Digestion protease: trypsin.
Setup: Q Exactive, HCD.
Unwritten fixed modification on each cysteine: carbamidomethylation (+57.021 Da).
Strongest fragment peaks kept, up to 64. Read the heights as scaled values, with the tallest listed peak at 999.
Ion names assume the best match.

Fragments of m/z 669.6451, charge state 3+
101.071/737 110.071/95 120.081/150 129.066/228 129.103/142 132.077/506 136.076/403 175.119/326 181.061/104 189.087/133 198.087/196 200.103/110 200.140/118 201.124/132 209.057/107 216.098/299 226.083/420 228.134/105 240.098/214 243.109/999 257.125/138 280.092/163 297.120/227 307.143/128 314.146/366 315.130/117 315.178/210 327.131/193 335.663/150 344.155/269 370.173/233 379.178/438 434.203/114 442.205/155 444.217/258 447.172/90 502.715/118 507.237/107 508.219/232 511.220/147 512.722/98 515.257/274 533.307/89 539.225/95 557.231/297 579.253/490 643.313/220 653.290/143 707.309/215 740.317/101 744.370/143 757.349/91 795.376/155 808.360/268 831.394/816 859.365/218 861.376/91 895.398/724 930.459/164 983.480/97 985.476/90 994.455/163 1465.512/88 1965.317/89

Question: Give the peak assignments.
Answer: 101.071 = imm Q; 175.119 = y1; 226.083 = b2-17; 243.109 = b2; 297.120 = b3-17; 314.146 = b3; 315.130 = int. AQD; 315.178 = y3-64; 344.155 = int. SQQ; 379.178 = y3; 442.205 = b4; 508.219 = y4; 515.257 = y5-64; 539.225 = b5-18; 557.231 = b5; 579.253 = y5; 643.313 = y6-64; 653.290 = b6-17; 707.309 = y6; 740.317 = b7-17; 757.349 = b7; 808.360 = y7; 831.394 = y8-64; 895.398 = y8; 930.459 = y9-64; 994.455 = y9

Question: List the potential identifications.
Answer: NQAQDLSQQVSTQAEGM[Oxidation]R - 99%

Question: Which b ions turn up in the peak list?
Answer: b2, b3, b4, b5 and b7.